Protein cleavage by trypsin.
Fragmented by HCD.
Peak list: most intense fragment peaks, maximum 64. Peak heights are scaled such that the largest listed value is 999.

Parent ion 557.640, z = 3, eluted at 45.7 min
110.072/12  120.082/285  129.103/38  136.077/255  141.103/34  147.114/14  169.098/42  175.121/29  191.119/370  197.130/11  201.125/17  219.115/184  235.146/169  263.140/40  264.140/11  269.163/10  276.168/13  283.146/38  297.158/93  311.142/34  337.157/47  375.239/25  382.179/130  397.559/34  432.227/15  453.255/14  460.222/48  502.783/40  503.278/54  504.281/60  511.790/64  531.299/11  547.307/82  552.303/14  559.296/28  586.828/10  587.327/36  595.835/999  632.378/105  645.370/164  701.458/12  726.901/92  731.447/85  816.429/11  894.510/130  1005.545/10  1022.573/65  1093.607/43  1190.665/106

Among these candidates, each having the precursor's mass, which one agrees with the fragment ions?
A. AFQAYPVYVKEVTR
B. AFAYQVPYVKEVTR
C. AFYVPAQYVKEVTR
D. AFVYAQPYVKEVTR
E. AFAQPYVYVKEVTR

C

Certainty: secure
Matched peaks: immonium F at 120.082; immonium Y at 136.077; internal PA-CO at 141.103; internal PA at 169.098; y1 at 175.121; a2 at 191.119; internal VP at 197.130; internal VT at 201.125; b2 at 219.115; internal YV-CO at 235.146; internal YV at 263.140; y2 at 276.168; internal FY-CO at 283.146; internal PAQ at 297.158; internal FY at 311.142; y3 at 375.239; b3 at 382.179; internal PAQY at 460.222; y8-H2O^2 at 502.783; y8-NH3^2 at 503.278; y4 at 504.281; y8^2 at 511.790; y9^2 at 547.307; internal PAQYV at 559.296; y10-H2O^2 at 586.828; y10-NH3^2 at 587.327; y10^2 at 595.835; y5 at 632.378; y11^2 at 645.370; y12^2 at 726.901; y6 at 731.447; y7 at 894.510; y8-NH3 at 1005.545; y8 at 1022.573; y9 at 1093.607; y10 at 1190.665